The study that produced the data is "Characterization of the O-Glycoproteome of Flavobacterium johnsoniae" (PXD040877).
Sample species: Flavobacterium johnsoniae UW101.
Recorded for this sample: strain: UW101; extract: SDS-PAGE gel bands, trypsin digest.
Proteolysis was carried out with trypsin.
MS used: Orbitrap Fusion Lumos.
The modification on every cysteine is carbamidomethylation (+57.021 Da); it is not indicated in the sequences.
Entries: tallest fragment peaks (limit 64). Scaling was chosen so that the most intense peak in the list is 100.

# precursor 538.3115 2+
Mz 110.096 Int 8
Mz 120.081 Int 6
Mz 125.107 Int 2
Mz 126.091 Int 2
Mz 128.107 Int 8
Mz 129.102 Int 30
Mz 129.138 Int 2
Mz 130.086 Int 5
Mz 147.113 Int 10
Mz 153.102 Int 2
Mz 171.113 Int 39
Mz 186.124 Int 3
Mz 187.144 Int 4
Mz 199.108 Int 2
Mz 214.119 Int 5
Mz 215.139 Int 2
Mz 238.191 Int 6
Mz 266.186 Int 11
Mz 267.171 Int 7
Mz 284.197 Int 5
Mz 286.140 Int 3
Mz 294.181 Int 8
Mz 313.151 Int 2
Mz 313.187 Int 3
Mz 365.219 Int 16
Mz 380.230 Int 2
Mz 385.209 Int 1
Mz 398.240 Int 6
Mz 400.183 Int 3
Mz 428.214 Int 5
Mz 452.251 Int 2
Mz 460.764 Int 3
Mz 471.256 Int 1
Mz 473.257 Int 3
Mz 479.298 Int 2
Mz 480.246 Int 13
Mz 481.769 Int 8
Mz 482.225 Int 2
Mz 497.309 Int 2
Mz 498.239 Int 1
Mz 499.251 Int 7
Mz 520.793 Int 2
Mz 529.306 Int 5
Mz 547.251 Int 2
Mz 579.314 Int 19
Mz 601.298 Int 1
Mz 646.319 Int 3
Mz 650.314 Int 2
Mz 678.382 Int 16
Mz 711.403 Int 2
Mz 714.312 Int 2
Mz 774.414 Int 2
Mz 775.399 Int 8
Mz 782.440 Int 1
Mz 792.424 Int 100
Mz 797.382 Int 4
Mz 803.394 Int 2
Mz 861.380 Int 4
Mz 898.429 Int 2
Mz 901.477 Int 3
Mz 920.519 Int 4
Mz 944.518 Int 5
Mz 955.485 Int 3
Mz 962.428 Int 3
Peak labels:
* 792.424 = y7
* 129.102 = y1-H2O
* 579.314 = y5
* 365.219 = y3
* 678.382 = y6
* 480.246 = y4
* 266.186 = b2-H2O
* 147.113 = y1
* 294.181 = y2
* 775.399 = y7-NH3
* 128.107 = a1
* 267.171 = b2-NH3
* 120.081 = imm(F)
* 398.240 = b3
* 214.119 = internal-NV
* 284.197 = b2
* 529.306 = precursor-H2O^2+
* 130.086 = y1-NH3
* 428.214 = internal-NVVD
* 920.519 = y8
* 313.187 = internal-NVV
* 186.124 = internal-NV-CO
* 460.764 = y8^2+
* 286.140 = internal-VDA
* 774.414 = y7-H2O
* 452.251 = y8-NH3^2+
* 497.309 = b4
* 711.403 = b6
* 380.230 = b3-H2O
* 479.298 = b4-H2O
* 782.440 = b7
* 385.209 = internal-VVDA
Top candidate: [+42.0106]-LKNVVDAFK (prob. 70%)